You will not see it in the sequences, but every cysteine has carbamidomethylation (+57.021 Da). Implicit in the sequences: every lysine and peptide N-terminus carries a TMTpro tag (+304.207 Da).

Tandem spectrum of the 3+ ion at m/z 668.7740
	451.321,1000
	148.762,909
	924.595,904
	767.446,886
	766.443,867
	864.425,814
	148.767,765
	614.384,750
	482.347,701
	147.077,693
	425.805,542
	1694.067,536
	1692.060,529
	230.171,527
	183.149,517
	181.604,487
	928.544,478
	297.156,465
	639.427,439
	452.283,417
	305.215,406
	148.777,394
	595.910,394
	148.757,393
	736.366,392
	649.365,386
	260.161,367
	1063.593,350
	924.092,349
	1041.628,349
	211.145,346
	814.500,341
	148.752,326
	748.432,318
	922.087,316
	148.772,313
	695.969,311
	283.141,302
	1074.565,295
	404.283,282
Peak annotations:
451.321	y1 +K
614.384	y2 +Y
814.500	y4 +SL
928.544	y5 +N
1041.628	y6 +I
425.805	b2^2+ +KL
482.347	b3^2+ +I
595.910	b5^2+ +IN
639.427	b6^2+ +S
695.969	b7^2+ +L
305.215	whole tag
Peptide call: KLIINSLYK
Confidence: 99%
Mods: only the fixed ones
Calculated monoisotopic mass: 2003.2965 Da
Mass error: +1.8 ppm
Organism: Mus musculus
Neutral mass: 2003.300 Da
Cleavage: one end was not made by the enzyme
Residues whose order the peaks leave open: K1-L2

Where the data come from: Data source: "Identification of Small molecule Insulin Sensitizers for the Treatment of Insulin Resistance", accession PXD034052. The sample was sourced from Mus musculus. The study develops a luminescence-based high-throughput assay for GLUT4 translocation and identifies a small-molecule insulin sensitizer that acts through Unc119 proteins, independently of PPAR. Proteomics samples were TMTpro 16-plex labelled, pooled and fractionated, so each run holds a mix of conditions. Reduction, alkylation, SP3 cleanup, trypsin/Lys-C digestion, TMTpro-16plex labelling, pooling, basic pH reverse-phase fractionation (24 fractions, 12 analysed), stage-tip desalting, LC-MS/MS on Orbitrap Eclipse. Sample conditions: multiplex: pooled TMTpro-16plex channels of mixed experimental conditions. Protease for the digest: trypsin. Peptides were fragmented with HCD and the spectra were recorded on Orbitrap Eclipse.